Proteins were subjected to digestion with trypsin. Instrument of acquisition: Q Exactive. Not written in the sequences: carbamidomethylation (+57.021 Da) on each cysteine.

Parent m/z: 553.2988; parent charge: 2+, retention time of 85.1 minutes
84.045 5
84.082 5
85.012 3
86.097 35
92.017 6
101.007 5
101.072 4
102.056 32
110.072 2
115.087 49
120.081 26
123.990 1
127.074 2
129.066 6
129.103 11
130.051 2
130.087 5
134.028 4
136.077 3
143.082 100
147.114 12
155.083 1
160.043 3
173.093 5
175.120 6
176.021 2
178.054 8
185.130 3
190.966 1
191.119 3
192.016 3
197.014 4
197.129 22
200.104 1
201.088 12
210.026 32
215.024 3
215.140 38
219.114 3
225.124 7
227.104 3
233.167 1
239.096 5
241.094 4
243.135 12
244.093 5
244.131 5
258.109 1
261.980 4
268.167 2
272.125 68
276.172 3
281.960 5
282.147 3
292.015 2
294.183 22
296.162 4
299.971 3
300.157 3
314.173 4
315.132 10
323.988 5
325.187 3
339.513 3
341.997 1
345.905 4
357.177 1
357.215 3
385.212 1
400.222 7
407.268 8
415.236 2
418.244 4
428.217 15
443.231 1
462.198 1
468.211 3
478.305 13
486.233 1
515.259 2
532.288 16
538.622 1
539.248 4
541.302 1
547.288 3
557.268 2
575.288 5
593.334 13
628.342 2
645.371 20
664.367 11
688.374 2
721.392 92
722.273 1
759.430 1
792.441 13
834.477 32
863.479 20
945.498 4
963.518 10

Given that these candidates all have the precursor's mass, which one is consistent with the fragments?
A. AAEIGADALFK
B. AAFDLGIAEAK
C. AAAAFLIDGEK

Which one? A, AAEIGADALFK. How many b and y ions does each candidate match? 12 for A, 5 for B and 3 for C.

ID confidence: very strong
Peak annotations:
- immonium E-H2O, 84.045
- immonium K-NH3, 84.082
- immonium L/I, 86.097
- internal GA-CO, 101.072
- immonium E, 102.056
- a2, 115.087
- immonium F, 120.081
- internal GA, 129.066
- y1-H2O, 129.103
- y1-NH3, 130.087
- b2, 143.082
- y1, 147.114
- internal AE-CO, 173.093
- internal AL, 185.130
- internal AE, 201.088
- internal EI-CO, 215.140
- internal EI-H2O, 225.124
- internal EI, 243.135
- internal GAD, 244.093
- a3, 244.131
- internal ADA, 258.109
- b3, 272.125
- y2-H2O, 276.172
- internal EIG-H2O, 282.147
- y2, 294.183
- internal AEI-H2O, 296.162
- internal EIG, 300.157
- internal AEI, 314.173
- internal GADA, 315.132
- internal IGAD, 357.177
- a4, 357.215
- b4, 385.212
- y3, 407.268
- y4, 478.305
- y5, 593.334
- y6, 664.367
- y7, 721.392
- y8, 834.477
- y9, 963.518